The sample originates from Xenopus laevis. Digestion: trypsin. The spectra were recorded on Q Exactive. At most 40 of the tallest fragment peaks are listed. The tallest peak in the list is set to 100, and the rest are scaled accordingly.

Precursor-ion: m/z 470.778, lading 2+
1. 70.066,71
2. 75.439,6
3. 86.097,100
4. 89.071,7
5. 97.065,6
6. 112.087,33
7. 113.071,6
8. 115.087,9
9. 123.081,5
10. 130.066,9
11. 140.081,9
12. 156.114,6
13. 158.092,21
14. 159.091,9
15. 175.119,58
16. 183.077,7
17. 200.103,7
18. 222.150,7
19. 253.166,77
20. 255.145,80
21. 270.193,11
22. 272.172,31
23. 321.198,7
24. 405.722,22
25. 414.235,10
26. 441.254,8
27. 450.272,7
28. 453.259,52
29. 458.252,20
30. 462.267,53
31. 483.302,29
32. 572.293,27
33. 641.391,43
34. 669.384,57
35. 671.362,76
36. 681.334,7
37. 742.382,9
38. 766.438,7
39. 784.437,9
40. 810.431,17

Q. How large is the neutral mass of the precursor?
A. First m/z − 1.00728, then × 2: 939.541 Da.

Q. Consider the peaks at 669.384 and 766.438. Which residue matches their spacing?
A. The spacing of 97.054 matches proline (P), whose residue mass is 97.053.

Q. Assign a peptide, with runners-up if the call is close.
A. LRVNWPR
Confidence in the match: 0.99

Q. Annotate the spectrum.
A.
ion	m/z
imm(P)	70.066
imm(L/I)	86.097
imm(R-NH3)	112.087
y1-NH3	158.092
imm(W)	159.091
y1	175.119
b2-NH3	253.166
y2-NH3	255.145
b2	270.193
y2	272.172
y6-NH3(2+)	405.722
y6(2+)	414.235
y3	458.252
parent-NH3(2+)	462.267
b4	483.302
y4	572.293
a5	641.391
b5	669.384
y5	671.362
b6	766.438
y6-NH3	810.431

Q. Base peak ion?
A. The identity of the m/z 86.097 peak is imm(L/I): the immonium ion of leucine or isoleucine.

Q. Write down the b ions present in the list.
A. b2, b4, b5 and b6.

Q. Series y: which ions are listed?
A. y1, y2, y3, y4, y5 and y6.